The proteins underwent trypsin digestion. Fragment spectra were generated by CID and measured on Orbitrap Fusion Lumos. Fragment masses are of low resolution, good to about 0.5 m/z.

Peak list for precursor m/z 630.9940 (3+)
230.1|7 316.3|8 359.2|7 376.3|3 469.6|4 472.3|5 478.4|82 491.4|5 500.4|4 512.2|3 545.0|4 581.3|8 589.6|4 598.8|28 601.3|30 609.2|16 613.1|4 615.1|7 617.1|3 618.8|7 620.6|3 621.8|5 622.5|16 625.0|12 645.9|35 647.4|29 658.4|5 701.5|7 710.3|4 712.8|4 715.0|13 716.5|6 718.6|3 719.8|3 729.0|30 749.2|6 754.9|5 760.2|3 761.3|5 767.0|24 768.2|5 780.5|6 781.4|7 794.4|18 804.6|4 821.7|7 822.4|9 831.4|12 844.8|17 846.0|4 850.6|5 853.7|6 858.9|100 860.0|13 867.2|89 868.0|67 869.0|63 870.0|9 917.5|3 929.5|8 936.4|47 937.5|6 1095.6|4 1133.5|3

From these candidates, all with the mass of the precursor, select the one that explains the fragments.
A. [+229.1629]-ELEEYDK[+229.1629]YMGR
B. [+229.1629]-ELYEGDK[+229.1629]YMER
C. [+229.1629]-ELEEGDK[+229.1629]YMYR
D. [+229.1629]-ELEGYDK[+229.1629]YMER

Answer: D
How many b and y ions does each candidate match? 8 for A, 11 for B, 10 for C and 15 for D.

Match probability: 0.99
Peak annotations: 359.2 -> b1 | 472.3 -> b2 | 478.4 -> y5++ | 581.3 -> y4-NH3 | 601.3 -> b3 | 625.0 -> precursor-H2O+++ | 645.9 -> y8++ | 647.4 -> b7++ | 658.4 -> b4 | 710.3 -> y9++ | 729.0 -> b8++ | 767.0 -> y10++ | 794.4 -> b9++ | 858.9 -> b10++ | 936.4 -> b6